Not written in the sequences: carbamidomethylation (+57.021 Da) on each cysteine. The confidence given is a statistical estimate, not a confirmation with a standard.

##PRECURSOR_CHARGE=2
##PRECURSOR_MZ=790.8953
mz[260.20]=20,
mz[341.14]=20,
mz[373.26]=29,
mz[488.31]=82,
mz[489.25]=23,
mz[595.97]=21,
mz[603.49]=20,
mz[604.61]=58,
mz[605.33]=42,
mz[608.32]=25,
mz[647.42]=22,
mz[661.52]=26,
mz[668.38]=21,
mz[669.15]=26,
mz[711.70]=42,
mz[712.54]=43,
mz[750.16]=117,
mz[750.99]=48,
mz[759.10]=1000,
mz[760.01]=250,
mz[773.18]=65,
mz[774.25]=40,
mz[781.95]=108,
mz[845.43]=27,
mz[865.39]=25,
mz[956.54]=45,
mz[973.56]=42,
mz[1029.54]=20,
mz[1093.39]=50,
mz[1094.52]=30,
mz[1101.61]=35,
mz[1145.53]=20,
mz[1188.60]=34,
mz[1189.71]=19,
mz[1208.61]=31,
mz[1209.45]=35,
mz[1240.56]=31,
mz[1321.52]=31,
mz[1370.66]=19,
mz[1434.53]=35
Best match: TGSM(ox)SKQELDDILK
Estimated probability: 99%
Alternatives: none close
Calculated monoisotopic mass: 1579.7763 Da
Error: -0.2 ppm
Cleavages seen: 10 of 13
Observed mass: 1579.776 Da
Order taken from the database: T1-S3, L9-D10
What each peak is: 781.95: precursor-H2O 2+, 488.31: y4, 1093.39: b10, 956.54: y8-NH3, 973.56: y8, 1434.53: b13, 1101.61: y9, 1188.60: y10, 1321.52: b12, 1208.61: b11, 1094.52: b10 isotope, 373.26: y3, 845.43: y7, 608.32: b6, 865.39: b8, 489.25: y4 isotope, 668.38: y11 2+, 260.20: y2, 1189.71: y10 isotope

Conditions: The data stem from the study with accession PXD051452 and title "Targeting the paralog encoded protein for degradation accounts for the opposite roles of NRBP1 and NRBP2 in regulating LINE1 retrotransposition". Sample from Homo sapiens. The sample: strain: MCF-7; material: cells; extract: immunoprecipitate, in-gel trypsin digest. Proteins were cut into peptides with trypsin. Fragment tolerance: 0.5 m/z.